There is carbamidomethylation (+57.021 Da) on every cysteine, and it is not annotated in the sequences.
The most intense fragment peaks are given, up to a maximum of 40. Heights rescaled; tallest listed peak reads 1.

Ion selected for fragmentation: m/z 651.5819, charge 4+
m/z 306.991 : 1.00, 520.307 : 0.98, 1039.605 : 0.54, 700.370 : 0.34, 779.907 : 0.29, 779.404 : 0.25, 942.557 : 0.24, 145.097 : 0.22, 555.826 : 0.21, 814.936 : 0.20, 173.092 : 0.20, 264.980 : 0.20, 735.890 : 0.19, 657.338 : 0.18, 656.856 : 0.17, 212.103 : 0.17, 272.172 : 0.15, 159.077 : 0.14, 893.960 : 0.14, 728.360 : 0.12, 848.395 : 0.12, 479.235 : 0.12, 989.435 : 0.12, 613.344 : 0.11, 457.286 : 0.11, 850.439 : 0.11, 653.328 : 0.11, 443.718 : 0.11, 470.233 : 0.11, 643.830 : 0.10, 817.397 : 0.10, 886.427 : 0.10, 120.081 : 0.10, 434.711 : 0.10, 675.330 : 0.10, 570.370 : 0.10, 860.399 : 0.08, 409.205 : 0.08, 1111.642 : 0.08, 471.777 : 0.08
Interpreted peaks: 120.08 imm. F, 145.10 a2, 159.08 int. AS, 173.09 b2, 272.17 y2, 457.29 y4, 471.78 y8++, 520.31 y9++, 555.83 y10++, 570.37 y5, 613.34 y11++, 656.86 y12++, 675.33 b8, 700.37 y13++, 728.36 b9-H2O, 735.89 y14++, 779.40 y15++, 779.91 y15++ isotope, 817.40 b10, 850.44 y17++, 886.43 b11-H2O, 893.96 y18++, 942.56 y8, 1039.61 y9
Hits:
1) TATTASAAAASAASASSDAPPFQLGKPR - near certain
Modified residues: none; Calculated mass: 2602.2987 Da; Mass error: -0.1 ppm; Share of listed intensity explained: 64%; Cleavages seen: 15 of 27; Protein: Sideroflexin-5 (SFXN5, Q8TD22); Protein positions: 4-31; Order not fixed by the main ion series: T1-A2, T3-A8, P21-Q23, G25-K26, P27-R28

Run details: Sample origin: Homo sapiens. Precursor fragmentation: HCD.